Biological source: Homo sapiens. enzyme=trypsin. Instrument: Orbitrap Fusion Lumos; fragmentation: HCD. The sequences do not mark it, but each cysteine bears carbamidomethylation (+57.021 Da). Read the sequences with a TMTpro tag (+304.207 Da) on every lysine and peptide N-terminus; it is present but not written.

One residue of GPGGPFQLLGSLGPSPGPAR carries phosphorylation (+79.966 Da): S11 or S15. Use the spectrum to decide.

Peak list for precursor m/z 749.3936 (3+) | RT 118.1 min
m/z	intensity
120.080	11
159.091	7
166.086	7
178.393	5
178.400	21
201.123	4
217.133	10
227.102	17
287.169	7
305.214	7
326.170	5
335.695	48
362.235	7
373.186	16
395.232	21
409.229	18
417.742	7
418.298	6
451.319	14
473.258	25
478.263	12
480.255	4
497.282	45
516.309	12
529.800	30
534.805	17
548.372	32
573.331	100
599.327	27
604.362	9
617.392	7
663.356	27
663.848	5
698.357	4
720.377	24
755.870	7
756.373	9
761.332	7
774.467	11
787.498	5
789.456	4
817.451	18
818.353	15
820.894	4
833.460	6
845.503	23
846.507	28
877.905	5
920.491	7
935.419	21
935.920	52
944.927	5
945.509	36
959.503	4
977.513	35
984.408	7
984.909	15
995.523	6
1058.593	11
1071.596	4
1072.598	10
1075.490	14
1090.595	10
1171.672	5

The evidence from y7 at 761.332 and y8 at 818.353 fits S15 and not S11. Position of the modification: S15. Written out: GPGGPFQLLGSLGPS[Phospho]PGPAR.

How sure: confident
Ions assigned: 120.080 is immonium F, 305.214 is cleaved tag, 362.235 is b1, 373.186 is internal PFQ, 480.255 is y5-NH3, 497.282 is y5, 516.309 is b3, 573.331 is b4, 663.356 is y7-H3PO4, 720.377 is y8-H3PO4, 761.332 is y7, 789.456 is a6, 817.451 is b6, 818.353 is y8, 833.460 is y9-H3PO4, 920.491 is y10-H3PO4, 945.509 is b7, 977.513 is y11-H3PO4, 1058.593 is b8, 1075.490 is y11, 1090.595 is y12-H3PO4, 1171.672 is b9